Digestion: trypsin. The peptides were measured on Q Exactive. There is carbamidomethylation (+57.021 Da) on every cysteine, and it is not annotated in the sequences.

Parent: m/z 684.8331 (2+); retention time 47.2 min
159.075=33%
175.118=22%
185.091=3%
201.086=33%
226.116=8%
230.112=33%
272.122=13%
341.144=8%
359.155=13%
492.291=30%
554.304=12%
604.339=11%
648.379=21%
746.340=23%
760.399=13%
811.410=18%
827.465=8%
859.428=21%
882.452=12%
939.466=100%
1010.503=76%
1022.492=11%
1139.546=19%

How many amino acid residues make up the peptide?
Its length is 14 residues.

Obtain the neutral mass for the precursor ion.
1367.652 Da, i.e. (m/z − 1.00728) × 2.

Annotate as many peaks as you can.
y9+: 939.466
y10+: 1010.503
b2+: 159.075
internal AE: 201.086
b3+: 230.112
y4+: 492.291
y1+: 175.118
y6+: 648.379
y11+: 1139.546
y7+: 811.410
b4+: 359.155
internal AAE: 272.122
y8+: 882.452
b4-H2O+: 341.144

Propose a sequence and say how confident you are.
1. SAAEAGAM(+31.99)GVGLFR: 90%

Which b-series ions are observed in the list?
b2, b3 and b4.